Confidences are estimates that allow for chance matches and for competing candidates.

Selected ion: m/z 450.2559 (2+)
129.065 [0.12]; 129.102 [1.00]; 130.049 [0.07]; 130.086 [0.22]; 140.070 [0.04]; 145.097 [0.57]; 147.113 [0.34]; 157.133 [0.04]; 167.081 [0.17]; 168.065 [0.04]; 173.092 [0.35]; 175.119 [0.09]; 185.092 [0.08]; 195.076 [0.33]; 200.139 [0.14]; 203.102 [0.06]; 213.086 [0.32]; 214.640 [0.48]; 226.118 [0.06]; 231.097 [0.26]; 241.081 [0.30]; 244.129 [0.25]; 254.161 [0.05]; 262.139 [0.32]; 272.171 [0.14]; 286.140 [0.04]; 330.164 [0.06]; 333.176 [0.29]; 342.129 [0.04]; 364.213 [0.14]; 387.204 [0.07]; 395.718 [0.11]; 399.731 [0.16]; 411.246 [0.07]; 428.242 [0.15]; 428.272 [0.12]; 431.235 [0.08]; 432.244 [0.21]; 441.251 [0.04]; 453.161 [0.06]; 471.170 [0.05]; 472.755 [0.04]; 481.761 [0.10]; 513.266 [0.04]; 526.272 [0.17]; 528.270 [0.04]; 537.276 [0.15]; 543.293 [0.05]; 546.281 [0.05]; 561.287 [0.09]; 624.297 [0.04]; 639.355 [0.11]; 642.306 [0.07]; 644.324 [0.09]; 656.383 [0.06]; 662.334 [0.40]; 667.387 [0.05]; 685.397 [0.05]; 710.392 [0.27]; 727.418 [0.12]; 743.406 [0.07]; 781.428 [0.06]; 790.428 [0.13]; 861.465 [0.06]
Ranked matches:
- TAAIDRPR | almost certain, 99%
Chemical formula: C37H66N14O12
Monoisotopic mass: 898.4985 Da
Error: -1.4 ppm
Share of listed intensity explained: 29%
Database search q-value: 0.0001
Fragment ions: 145.097 is a2 | 173.092 is b2 | 175.119 is y1 | 226.118 is b3-18 | 244.129 is b3 | 254.161 is y2-18 | 272.171 is y2 | 364.213 is y6^2 | 399.731 is y7^2 | 411.246 is y3-17 | 428.272 is y3 | 441.251 is precursor-18^2 | 526.272 is y4-17 | 543.293 is y4 | 639.355 is y5-17 | 656.383 is y5 | 710.392 is y6-17 | 727.418 is y6 | 781.428 is y7-17
Likely co-fragmented peptide: EEETAKTEVADK/3 at m/z 450.55, with 147.113 is y1 | 262.139 is y2 | 333.176 is y3 | 432.244 is y4 | 561.287 is y5 | 662.334 is y6 | 790.428 is y7 | 861.465 is y8

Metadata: Sample: Marchantia polymorpha. Digestion of the proteins employed trypsin. Spectra from Orbitrap Exploris 480, fragmentation method HCD.